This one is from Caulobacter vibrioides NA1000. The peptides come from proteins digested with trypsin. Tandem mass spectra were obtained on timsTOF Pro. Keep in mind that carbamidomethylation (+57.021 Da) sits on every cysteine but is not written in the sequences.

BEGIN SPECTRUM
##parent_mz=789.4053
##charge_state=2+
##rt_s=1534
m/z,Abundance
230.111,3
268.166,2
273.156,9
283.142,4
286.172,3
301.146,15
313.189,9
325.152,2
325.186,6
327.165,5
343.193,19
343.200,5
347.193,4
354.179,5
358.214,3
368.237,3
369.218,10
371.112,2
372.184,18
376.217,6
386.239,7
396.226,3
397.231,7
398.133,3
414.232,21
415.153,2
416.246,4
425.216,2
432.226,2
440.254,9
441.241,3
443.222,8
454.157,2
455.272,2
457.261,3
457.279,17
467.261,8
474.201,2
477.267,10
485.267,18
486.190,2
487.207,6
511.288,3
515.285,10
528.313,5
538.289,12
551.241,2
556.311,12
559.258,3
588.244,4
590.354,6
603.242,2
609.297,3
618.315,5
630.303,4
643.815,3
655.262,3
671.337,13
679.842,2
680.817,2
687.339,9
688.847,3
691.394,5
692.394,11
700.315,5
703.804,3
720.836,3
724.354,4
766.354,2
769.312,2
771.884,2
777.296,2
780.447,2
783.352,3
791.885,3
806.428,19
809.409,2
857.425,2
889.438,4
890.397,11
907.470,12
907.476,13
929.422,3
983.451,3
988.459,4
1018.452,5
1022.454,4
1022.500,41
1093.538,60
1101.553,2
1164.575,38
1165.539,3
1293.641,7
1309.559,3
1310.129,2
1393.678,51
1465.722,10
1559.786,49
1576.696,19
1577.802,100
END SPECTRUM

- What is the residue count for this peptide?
  Number of residues: 17.

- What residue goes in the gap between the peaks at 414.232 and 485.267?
  The residue mass of alanine (A) is 71.037, which matches the gap of 71.035.

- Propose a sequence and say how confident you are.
  * IATGAAADTDTLTASAK | firm

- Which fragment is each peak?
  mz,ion
1577.80,prec
1093.54,y11
1393.68,y15
1022.50,y10
1164.58,y12
414.23,b5
806.43,y8
485.27,b6
457.28,a6
671.34,b8
907.48,y9
556.31,b7
538.29,b7-18
477.27,y5
467.26,b6-18
386.24,a5
325.19,b4-18
590.35,y6
376.22,y4
343.20,b4
528.31,a7
618.32,y13^2
691.39,y7
724.35,y16-17^2
988.46,b11
286.17,b3
609.30,y13-18^2
396.23,b5-18
358.21,y4-18
1101.55,b12
268.17,b3-18
Looks chimeric with: VAVCEQMEDPAEAK, charge 2, m/z 788.85; its peaks: y3 347.19, y5 515.29, b5 559.26, y8 890.40, y9 1018.45